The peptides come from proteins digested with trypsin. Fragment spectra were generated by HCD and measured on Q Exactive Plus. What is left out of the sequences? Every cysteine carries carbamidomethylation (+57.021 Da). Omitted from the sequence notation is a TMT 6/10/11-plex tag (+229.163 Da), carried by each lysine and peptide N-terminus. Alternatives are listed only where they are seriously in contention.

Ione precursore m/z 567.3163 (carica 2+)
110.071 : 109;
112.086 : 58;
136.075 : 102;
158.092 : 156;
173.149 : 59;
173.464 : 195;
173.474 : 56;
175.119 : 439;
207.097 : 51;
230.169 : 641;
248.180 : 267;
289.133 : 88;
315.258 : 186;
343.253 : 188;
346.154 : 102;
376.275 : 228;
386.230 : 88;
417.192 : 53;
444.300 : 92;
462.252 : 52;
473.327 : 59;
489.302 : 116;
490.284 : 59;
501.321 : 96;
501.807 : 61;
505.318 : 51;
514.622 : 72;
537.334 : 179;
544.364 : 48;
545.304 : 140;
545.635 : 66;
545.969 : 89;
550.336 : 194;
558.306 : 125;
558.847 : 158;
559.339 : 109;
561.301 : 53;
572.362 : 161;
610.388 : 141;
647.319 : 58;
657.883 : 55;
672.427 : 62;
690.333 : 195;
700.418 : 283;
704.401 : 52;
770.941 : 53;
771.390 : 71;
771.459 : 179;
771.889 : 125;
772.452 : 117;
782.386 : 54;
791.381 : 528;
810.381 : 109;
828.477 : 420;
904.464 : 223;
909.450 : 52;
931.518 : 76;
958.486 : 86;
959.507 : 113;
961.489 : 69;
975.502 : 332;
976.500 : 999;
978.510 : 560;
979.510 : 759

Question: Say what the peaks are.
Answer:
  112.086 imm(R-NH3)
  158.092 y_1-NH3+
  175.119 y_1+
  230.169 cleaved tag
  289.133 y_2-NH3+
  315.258 a_1+
  343.253 b_1+
  346.154 y_3-NH3+
  417.192 y_4-NH3+
  444.300 b_2+
  473.327 a_3+
  501.321 b_3+
  544.364 a_4+
  558.306 p-H2O++
  572.362 b_4+
  672.427 a_5+
  690.333 y_7+
  700.418 b_5+
  771.459 b_6+
  791.381 y_8+
  828.477 b_7+
  931.518 a_8+
  959.507 b_8+

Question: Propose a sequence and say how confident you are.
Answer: LTGAQAGMR
How sure: 0.99